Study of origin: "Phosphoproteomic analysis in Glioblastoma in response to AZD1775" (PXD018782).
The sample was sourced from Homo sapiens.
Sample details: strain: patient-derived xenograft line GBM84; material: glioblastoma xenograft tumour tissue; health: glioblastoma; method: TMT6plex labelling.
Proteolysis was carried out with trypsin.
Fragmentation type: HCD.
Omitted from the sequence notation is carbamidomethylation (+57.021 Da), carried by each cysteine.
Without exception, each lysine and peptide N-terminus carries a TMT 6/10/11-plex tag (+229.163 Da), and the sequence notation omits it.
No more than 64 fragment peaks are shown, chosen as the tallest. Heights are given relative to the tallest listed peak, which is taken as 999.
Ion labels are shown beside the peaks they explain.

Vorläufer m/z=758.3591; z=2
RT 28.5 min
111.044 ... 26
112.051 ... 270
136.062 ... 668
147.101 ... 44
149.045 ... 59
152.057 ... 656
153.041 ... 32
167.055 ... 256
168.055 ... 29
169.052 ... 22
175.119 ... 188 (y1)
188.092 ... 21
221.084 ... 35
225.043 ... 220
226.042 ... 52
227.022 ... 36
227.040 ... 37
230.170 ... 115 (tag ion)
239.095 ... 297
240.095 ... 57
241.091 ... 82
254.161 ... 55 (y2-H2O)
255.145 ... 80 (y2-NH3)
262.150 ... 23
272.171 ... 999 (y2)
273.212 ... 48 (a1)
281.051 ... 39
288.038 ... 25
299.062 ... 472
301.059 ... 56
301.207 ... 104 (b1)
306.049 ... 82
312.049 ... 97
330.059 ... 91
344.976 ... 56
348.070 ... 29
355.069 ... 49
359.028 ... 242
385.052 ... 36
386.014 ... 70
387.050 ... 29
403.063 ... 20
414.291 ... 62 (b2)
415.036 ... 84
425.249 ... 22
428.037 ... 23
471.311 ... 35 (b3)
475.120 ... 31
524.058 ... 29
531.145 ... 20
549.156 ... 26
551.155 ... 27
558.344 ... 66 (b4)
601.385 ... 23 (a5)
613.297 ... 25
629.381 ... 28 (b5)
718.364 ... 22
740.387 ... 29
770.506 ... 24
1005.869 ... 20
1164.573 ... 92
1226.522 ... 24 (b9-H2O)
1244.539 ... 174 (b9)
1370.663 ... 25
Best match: ALGSAQY(ph)EDPR - 99%
Elemental formula: C59[13C]4H100N16[15N]O24P | Monoisotopic mass: 1514.6969 Da | Intensity explained: 29% | Bonds covered: 7 of 10 | Protein: Death-inducer obliterator 1 (DIDO1, Q9BTC0) | Protein's organism: Homo sapiens